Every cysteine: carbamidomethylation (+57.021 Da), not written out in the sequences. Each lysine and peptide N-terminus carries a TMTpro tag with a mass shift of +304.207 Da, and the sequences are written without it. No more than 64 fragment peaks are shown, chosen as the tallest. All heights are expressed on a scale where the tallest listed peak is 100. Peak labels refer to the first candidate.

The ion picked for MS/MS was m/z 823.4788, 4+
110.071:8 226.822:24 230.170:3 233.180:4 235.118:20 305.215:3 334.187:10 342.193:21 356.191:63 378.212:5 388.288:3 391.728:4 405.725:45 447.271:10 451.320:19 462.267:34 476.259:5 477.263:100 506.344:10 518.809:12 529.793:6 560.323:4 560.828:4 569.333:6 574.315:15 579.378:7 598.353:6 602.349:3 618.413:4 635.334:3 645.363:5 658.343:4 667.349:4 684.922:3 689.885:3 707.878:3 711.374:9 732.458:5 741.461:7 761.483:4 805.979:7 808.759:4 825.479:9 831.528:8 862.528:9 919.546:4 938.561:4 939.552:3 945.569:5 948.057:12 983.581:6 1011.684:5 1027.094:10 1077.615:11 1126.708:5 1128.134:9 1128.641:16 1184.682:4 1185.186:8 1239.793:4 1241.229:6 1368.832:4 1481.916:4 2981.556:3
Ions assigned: 451.320 y1 +K, 579.378 y2 +Q, 1011.684 y3 +K, 506.344 y3 2+, 1126.708 y4 +D, 1239.793 y5 +L, 1368.832 y6 +E, 684.922 y6 2+, 1481.916 y7 +L, 741.461 y7 2+, 805.979 y8 2+ +E, 862.528 y9 2+ +I, 919.546 y10 2+ +N, 948.057 y11 2+ +G, 983.581 y12 2+ +A, 1027.094 y13 2+ +S, 1077.615 y14 2+ +T, 1128.134 y15 2+ +T, 1184.682 y16 2+ +L, 1241.229 y17 2+ +L, 477.263 b2 +GD, 574.315 b3 +P, 711.374 b4 +H, 356.191 b4 2+, 405.725 b5 2+ +V, 462.267 b6 2+ +L, 518.809 b7 2+ +L, 569.333 b8 2+ +T, 732.458 y7-H2O 2+, 939.552 y11-NH3 2+, 560.323 b8-H2O 2+, 689.885 b11-H2O 2+, 235.118 internal PH, 334.187 internal PHV, 447.271 internal PHVL, 110.071 Imm-H, 305.215 cleaved tag, 560.828 b8-H2O 2+ isotope, 1128.641 y15 2+ isotope, 1185.186 y16 2+ isotope
Hits:
#1 GDPHVLLTTSAGNIELELDKQK	90%
Elemental formula: C127[13C]21H247N31[15N]6O45
Theoretical neutral mass: 3289.8703 Da
Precursor mass error: +4.8 ppm
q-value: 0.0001
Residues the ladder does not order: G1-D2

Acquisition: The sample was digested using trypsin. Data acquired on Orbitrap Fusion Lumos.